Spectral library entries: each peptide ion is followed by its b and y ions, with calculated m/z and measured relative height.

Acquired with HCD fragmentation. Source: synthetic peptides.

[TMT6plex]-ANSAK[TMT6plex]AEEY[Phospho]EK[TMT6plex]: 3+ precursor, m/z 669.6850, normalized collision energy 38
301.207 549 b1+
376.276 999 y1+
415.250 390 b2+
465.792 629 b5++
501.311 679 b6++
502.282 210 b3+
505.318 360 y2+
565.832 869 b7++
573.319 240 b4+
630.353 669 b8++
717.868 200 y7++
748.348 380 y3+
751.868 140 b9++
753.386 190 y8++
796.902 210 y9++
816.390 370 b10++
853.924 300 y10++
1077.470 290 y6+

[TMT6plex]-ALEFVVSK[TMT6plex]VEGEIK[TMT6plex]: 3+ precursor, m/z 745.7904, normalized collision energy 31
301.207 420 b1+
376.276 350 y1+
414.291 270 b2+
489.360 390 y2+
543.334 470 b3+
618.402 90 y3+
630.900 190 y7++
666.918 579 b8++
674.416 659 y8++
675.424 789 y4+
690.402 240 b4+
716.452 669 b9++
723.950 529 y9++
773.484 250 y10++
780.974 999 b10++
789.471 300 b5+
804.466 519 y5+
809.484 180 b11++
847.019 659 y11++
874.006 529 b12++
888.539 290 b6+
903.535 370 y6+
911.540 529 y12++
930.548 420 b13++
968.082 769 y13++
975.571 60 b7+
1347.825 90 y8+

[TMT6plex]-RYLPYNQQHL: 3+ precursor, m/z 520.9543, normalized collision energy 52
132.102 50 y1+
193.639 759 b1++
269.161 490 y2+
275.171 460 b2++
331.713 999 b3++
380.239 969 b4++
386.271 579 b1+
461.771 440 b5++
518.792 450 b6++
549.335 230 b2+
582.822 60 b7++
662.419 220 b3+
759.471 50 b4+
922.535 80 b5+
1036.578 140 b6+

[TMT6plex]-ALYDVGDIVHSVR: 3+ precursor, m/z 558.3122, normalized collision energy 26
175.119 60 y1+
249.643 250 y4++
274.187 40 y2+
299.177 190 y5++
355.719 210 y6++
361.219 240 y3+
413.233 120 y7++
414.291 110 b2+
441.743 240 y8++
491.277 460 y9++
498.278 719 y4+
548.791 20 y10++
577.355 110 b3+
597.347 569 y5+
656.859 140 b10++
692.382 999 b4+
700.375 20 b11++
710.431 130 y6+
749.909 20 b12++
791.450 150 b5+
825.458 120 y7+
848.472 80 b6+
882.479 380 y8+
963.498 709 b7+
1076.583 210 b8+
1096.575 10 y10+
1175.651 110 b9+

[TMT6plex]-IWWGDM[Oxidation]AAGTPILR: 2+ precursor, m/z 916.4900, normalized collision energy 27
175.119 280 y1+
288.203 30 y2+
343.254 999 b1+
498.340 220 y4+
529.334 420 b2+
599.388 30 y5+
652.327 20 y12++
656.409 90 y6+
715.413 220 b3+
727.446 60 y7+
745.366 60 y13++
772.434 50 b4+
798.483 50 y8+
887.461 480 b5+
945.519 250 y9+
1034.497 20 b6+
1060.546 20 y10+
1105.534 30 b7+
1117.567 100 y11+
1176.571 30 b8+
1233.592 20 b9+
1303.646 90 y12+
1334.640 60 b10+
1489.726 110 y13+
1657.861 20 b13+

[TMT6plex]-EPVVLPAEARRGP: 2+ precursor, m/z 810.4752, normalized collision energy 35
329.193 120 y3+
359.213 999 b1+
456.266 50 b2+
483.778 20 y9++
555.334 160 b3+
556.331 230 y5+
582.846 60 y11++
631.372 450 y12++
646.382 30 b10++
654.402 270 b4+
724.433 110 b11++
752.943 40 b12++
767.486 230 b5+
853.464 170 y8+
966.548 70 y9+
1064.619 50 b8+
1065.616 60 y10+
1164.685 40 y11+
1261.738 300 y12+

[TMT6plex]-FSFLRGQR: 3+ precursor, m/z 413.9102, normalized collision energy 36
175.119 500 y1+
258.654 30 y4++
303.178 60 y2+
315.196 50 y5++
360.199 599 y3+
377.239 370 b1+
388.730 60 y6++
432.246 230 y7++
440.766 120 b5++
464.271 999 b2+
469.276 60 b6++
516.300 20 y4+
533.306 160 b7++
611.339 599 b3+
629.384 20 y5+
724.423 100 b4+
863.485 60 y7+

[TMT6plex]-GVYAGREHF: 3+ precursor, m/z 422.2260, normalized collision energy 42
166.086 220 y1+
287.192 859 b1+
303.145 140 y2+
386.260 999 b2+
417.245 380 b6++
481.766 50 b7++
549.323 320 b3+
620.361 110 b4+
645.310 110 y5+
677.382 110 b5+
716.347 110 y6+
879.411 40 y7+

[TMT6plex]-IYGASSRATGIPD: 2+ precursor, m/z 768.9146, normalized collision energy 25
231.098 649 y2+
343.254 450 b1+
344.182 10 y3+
482.774 70 b7++
506.318 110 b2+
518.293 30 b8++
563.339 30 b3+
568.817 60 b9++
597.327 80 b10++
634.376 40 b4+
653.869 999 b11++
702.396 160 b12++
721.408 40 b5+
903.453 20 y9+
1031.512 60 y11+
1194.575 200 y12+
1306.732 140 b11+

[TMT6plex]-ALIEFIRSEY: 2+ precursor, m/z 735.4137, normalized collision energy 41
182.081 60 y1+
301.207 470 b1+
414.291 460 b2+
527.375 350 b3+
536.839 100 b7++
554.257 70 y4+
580.355 20 b8++
644.877 60 b9++
656.418 999 b4+
667.341 50 y5+
803.486 539 b5+
814.409 230 y6+
916.570 130 b6+
943.452 120 y7+
1056.536 140 y8+
1169.620 180 y9+

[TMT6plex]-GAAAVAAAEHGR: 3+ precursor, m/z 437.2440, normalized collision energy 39
175.119 110 y1+
185.103 70 y3++
232.140 90 y2+
249.625 20 y4++
285.143 70 y5++
287.192 10 b1+
320.662 70 y6++
356.180 20 y7++
358.229 90 b2+
369.199 260 y3+
429.266 440 b3+
498.242 140 y4+
500.303 999 b4+
569.279 240 y5+
599.371 350 b5+
640.316 230 y6+
670.409 120 b6+
711.353 210 y7+
741.446 20 b7+
810.422 10 y8+

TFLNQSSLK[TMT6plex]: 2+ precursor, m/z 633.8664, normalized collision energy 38
249.123 859 b2+
362.207 120 b3+
376.276 999 y1+
453.266 10 y6++
476.250 50 b4+
489.360 390 y2+
576.392 629 y3+
604.309 20 b5+
663.424 879 y4+
778.373 30 b7+
791.482 210 y5+
905.525 280 y6+
1018.609 80 y7+

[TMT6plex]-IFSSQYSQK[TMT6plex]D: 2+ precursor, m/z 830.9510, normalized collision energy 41
343.254 999 b1+
490.323 400 b2+
491.303 380 y2+
577.355 250 b3+
619.361 150 y3+
664.387 200 b4+
706.393 290 y4+
792.445 280 b5+
869.457 160 y5+
955.509 120 b6+
997.515 30 y6+
1042.541 60 b7+
1084.547 50 y7+
1170.599 40 b8+
1171.579 80 y8+
1318.648 60 y9+

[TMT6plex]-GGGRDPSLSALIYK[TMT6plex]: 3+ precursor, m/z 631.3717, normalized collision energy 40
279.172 170 b4++
287.192 40 b1+
336.685 729 b5++
344.213 20 b2+
376.276 689 y1+
385.211 80 b6++
401.235 50 b3+
428.727 80 b7++
485.269 50 b8++
528.785 230 b9++
539.339 999 y2+
557.336 30 b4+
562.350 10 y8++
564.304 470 b10++
620.846 490 b11++
652.423 490 y3+
672.363 170 b5+
677.388 140 b12++
758.920 40 b13++
765.507 200 y4+
769.415 10 b6+
803.462 20 y13++
836.544 120 y5+
856.447 30 b7+
923.576 150 y6+
969.531 30 b8+
1036.660 30 y7+
1056.564 70 b9+
1127.601 130 b10+
1220.745 130 y9+
1240.685 120 b11+
1335.772 30 y10+
1353.769 30 b12+
1516.832 20 b13+